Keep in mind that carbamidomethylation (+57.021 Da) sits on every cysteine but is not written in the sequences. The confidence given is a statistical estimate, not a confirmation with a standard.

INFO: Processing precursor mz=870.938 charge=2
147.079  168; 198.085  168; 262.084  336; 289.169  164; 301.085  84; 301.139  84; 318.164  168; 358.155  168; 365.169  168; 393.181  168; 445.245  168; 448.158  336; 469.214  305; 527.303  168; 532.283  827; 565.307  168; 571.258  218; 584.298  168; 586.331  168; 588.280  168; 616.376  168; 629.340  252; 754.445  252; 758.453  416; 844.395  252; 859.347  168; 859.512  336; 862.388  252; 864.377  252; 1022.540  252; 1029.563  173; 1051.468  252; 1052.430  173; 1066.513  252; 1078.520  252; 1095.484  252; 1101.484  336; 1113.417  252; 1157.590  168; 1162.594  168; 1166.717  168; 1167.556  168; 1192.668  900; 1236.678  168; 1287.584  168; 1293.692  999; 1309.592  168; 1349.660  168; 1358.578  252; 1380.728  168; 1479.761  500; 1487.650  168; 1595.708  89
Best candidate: M[Oxidation]NWTGLYTLLSGVNR
Match probability: 0.99
Monoisotopic mass: 1739.8665 Da; Share of listed intensity explained: 37%; Bond coverage: 7 of 14; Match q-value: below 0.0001; Measured neutral mass: 1739.861 Da; Stretches of unproven order: M1-N2, G5-Y7, G12-R15
Ions assigned: 198.085 is b2-CH4SO, 262.084 is b2, 445.245 is y4, 448.158 is b3, 532.283 is y5, 758.453 is y7, 859.512 is y8, 864.377 is b7-H2O, 1078.520 is b9-H2O, 1192.668 is y11, 1293.692 is y12

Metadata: Digestion was done with trypsin.